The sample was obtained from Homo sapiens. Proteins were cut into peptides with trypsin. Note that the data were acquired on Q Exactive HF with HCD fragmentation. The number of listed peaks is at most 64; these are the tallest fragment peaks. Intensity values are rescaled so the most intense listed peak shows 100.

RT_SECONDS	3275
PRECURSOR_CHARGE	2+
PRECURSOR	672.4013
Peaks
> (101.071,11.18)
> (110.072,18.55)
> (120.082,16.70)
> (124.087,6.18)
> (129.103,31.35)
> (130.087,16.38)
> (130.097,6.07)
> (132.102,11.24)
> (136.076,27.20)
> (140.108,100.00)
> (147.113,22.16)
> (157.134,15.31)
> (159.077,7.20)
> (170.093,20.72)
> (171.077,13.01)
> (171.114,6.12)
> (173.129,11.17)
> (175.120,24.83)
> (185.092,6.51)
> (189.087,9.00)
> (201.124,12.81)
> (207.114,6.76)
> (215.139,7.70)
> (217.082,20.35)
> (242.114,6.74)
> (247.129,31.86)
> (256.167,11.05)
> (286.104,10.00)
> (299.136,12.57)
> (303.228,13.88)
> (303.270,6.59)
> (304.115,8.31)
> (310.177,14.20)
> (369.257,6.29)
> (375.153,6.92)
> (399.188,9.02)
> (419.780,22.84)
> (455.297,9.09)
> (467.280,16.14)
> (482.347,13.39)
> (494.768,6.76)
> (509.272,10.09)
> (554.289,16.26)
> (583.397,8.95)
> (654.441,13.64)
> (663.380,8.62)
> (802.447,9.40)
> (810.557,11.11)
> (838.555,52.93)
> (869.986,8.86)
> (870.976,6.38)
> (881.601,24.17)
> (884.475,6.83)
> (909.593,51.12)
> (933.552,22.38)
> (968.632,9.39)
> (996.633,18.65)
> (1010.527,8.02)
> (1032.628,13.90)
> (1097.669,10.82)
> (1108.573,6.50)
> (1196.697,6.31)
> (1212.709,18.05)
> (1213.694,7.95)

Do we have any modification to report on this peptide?
Yes, the peptide carries propionylation on K7.

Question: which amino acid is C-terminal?
It is leucine or isoleucine (L/I).

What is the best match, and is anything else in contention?
IRVLTAK(+56.03)ASTDL (prob. 0.90)

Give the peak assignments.
132.102 = y1, 247.129 = y2, 369.257 = b3, 482.347 = b4, 583.397 = b5, 654.441 = b6, 838.555 = b7, 419.780 = b7²⁺, 909.593 = b8, 455.297 = b8²⁺, 996.633 = b9, 1097.669 = b10, 1212.709 = b11, 1213.694 = y11-NH3, 810.557 = a7, 881.601 = a8, 968.632 = a9, 286.104 = internal-STD-H2O, 304.115 = internal-STD, 375.153 = internal-ASTD

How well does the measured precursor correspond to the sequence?
Calculation gives m/z 672.3983, hence an error of +4.5 ppm.

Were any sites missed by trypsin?
Yes; the enzyme missed 1, after R2.